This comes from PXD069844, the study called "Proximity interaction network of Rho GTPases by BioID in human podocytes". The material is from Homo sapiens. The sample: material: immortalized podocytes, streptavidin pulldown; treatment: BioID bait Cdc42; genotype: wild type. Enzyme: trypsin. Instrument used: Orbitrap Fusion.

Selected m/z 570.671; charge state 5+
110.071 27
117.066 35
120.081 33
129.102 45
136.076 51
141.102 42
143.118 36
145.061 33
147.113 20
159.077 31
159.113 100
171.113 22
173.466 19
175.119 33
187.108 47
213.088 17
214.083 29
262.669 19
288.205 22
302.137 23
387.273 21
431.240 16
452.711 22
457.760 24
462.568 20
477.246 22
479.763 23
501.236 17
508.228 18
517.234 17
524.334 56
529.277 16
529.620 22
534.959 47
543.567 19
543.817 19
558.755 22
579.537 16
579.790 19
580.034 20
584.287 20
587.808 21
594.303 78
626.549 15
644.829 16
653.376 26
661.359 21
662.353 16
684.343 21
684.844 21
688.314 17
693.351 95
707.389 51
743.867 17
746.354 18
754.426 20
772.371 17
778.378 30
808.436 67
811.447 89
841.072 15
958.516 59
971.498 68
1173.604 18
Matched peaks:
110.07 → imm(H)
117.07 → a2
120.08 → imm(F)
145.06 → b2
175.12 → y1
214.08 → b3-H2O
262.67 → y4++
288.21 → y2
302.14 → SVD internal
387.27 → y3
462.57 → y12+++
479.76 → y8++
517.23 → b6
524.33 → y4
644.83 → y11++
653.38 → y5
684.34 → y12-H2O++
684.84 → y12-NH3++
693.35 → y12++
743.87 → y13++
754.43 → y6
778.38 → y20+++
811.45 → y7
958.52 → y8
1173.60 → y10
Shortlist: {"GSSVDAPPRPC(cm)HTTPDSQFGTEHVLR": "99%"}
Mods: carboxymethylation on C11 | Matched intensity: 41% | Bonds covered: 14 of 25 | Precursor neutral mass: 2848.319 Da | Order taken from the database: G1-S2, S3-A6, P7-T13, S17-Q18